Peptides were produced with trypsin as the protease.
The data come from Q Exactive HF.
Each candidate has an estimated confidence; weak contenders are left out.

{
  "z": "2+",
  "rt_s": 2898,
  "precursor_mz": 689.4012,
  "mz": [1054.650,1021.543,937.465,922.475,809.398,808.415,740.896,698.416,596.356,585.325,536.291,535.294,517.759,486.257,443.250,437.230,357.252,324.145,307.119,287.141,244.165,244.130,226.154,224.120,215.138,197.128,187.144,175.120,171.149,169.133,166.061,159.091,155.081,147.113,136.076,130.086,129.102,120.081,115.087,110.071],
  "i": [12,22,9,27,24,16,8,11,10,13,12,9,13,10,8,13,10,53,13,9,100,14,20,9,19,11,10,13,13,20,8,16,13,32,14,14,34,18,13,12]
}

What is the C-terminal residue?
The residue is lysine (K).

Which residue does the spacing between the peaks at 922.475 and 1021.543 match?
The step is 99.068; valine (V) has residue mass 99.068 and matches it.

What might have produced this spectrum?
* WHLDSGLIVIPK | 99%

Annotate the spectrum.
  110.071 H immonium
  129.102 y1-H2O
  130.086 y1-NH3
  147.113 y1
  159.091 W immonium
  226.154 y2-H2O
  244.165 y2
  324.145 b2
  357.252 y3
  437.230 b3
  596.356 y11²⁺
  809.398 b7
  922.475 b8
  1021.543 b9
  1054.650 y10

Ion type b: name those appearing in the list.
b2, b3, b7, b8 and b9.